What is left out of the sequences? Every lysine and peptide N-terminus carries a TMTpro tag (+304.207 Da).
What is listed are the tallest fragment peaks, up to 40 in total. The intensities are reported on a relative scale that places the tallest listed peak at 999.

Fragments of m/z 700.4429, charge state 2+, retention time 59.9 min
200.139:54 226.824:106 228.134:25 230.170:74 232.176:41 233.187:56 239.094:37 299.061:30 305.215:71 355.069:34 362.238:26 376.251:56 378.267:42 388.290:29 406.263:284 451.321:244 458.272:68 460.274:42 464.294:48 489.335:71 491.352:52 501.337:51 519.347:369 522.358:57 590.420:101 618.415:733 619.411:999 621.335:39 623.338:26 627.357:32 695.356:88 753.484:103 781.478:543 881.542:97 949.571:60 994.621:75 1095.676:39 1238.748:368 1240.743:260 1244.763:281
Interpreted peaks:
- 451.321: y1 +K
- 522.358: y2 +A
- 619.411: y3 +P
- 881.542: y5 +VY
- 994.621: y6 +L
- 406.263: b1 +T
- 519.347: b2 +L
- 618.415: b3 +V
- 781.478: b4 +Y
- 949.571: b6 +PA
- 501.337: b2-H2O
- 378.267: a1
- 491.352: a2
- 590.420: a3
- 753.484: a4
- 305.215: tag ion
Matches:
1) TLVYPAK: high, 99%
PTMs: only the fixed ones
Elemental formula: C54[13C]14H112N10[15N]4O16
Monoisotopic mass: 1398.8732 Da
Error: -1.4 ppm
Share of listed intensity explained: 67%
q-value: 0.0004
Observed mass: 1398.871 Da

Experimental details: Proteins were digested with trypsin. Instrument of acquisition: Orbitrap Fusion Lumos.